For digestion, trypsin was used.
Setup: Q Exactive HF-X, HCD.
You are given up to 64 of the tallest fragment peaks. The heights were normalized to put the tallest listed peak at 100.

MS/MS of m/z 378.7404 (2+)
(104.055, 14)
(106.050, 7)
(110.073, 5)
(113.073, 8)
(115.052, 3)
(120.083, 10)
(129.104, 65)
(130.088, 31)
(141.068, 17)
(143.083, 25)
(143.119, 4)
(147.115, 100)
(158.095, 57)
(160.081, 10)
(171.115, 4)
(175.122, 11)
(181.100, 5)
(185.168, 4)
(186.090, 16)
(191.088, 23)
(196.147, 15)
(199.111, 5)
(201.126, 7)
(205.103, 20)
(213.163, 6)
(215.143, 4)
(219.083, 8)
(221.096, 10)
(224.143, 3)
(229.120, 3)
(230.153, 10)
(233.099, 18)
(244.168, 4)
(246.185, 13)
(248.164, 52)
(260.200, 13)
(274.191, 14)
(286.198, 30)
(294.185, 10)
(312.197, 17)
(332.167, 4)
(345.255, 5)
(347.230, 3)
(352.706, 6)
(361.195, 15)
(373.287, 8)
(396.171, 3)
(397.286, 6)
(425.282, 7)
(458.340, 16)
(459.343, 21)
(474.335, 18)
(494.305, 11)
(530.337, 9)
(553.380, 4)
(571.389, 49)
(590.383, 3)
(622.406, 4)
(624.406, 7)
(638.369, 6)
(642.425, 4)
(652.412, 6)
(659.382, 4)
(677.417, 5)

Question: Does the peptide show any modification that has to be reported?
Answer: No modifications to list.

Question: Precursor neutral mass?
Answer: Multiplying (m/z − 1.00728) by 2 gives a neutral mass of 755.466 Da.

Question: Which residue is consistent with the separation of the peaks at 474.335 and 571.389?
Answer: Gap 97.054: proline (P), residue mass 97.053.

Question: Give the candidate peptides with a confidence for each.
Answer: NAPTLLK
Probability: 0.99
Alternative assignments: nothing close

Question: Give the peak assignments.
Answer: 129.104 is y1-H2O, 130.088 is y1-NH3, 147.115 is y1, 158.095 is a2, 186.090 is b2, 260.200 is y2, 286.198 is y5 2+, 294.185 is PTL-H2O internal, 312.197 is PTL internal, 373.287 is y3, 425.282 is PTLL internal, 474.335 is y4, 553.380 is y5-H2O, 571.389 is y5, 642.425 is y6

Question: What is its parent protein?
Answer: SEC-C metal-binding domain-containing protein (RAK27_07635, A0AAW9JY25, Carnobacterium maltaromaticum), residues 108 to 114.

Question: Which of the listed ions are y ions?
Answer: y1, y2, y3, y4, y5 and y6.

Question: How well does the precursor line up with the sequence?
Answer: A theoretical m/z of 378.7343 puts the error at +16.0 ppm.

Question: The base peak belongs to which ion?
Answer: For m/z 147.115, the assignment is y1: the last residue (K), charge 1+.